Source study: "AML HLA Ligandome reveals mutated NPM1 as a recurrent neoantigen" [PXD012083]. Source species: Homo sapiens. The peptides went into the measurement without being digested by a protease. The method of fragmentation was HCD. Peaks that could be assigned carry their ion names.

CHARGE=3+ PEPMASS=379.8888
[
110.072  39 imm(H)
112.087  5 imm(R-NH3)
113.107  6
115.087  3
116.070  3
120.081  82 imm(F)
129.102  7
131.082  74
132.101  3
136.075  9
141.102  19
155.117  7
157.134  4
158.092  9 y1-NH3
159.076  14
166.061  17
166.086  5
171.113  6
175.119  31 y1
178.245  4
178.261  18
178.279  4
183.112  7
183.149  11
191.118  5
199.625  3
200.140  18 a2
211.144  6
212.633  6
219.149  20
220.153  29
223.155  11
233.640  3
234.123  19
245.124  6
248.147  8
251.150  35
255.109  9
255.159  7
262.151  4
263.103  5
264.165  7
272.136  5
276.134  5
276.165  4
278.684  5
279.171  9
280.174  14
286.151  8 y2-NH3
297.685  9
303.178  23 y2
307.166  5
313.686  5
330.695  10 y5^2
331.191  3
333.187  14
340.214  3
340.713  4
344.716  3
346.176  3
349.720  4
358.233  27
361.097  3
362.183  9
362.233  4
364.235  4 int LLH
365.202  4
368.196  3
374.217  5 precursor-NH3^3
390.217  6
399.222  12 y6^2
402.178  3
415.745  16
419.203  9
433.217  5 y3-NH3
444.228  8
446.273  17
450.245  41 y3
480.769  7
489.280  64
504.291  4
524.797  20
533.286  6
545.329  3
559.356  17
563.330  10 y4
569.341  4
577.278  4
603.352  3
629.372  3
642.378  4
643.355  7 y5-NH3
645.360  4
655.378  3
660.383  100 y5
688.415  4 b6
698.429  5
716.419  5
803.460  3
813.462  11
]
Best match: NLLHPIFQR - 99%
Modified residues: none
Chemical formula: C53H84N16O12
Calculated mass: 1136.6455 Da
Precursor error: -0.8 ppm
Share of listed intensity explained: 35%
Cleavages seen: 6 of 8
From protein: Bridge-like lipid transfer protein family member 3B (BLTP3B, A0JNW5)
Measured neutral mass: 1136.645 Da
Order not shown by the fragments: N1-L3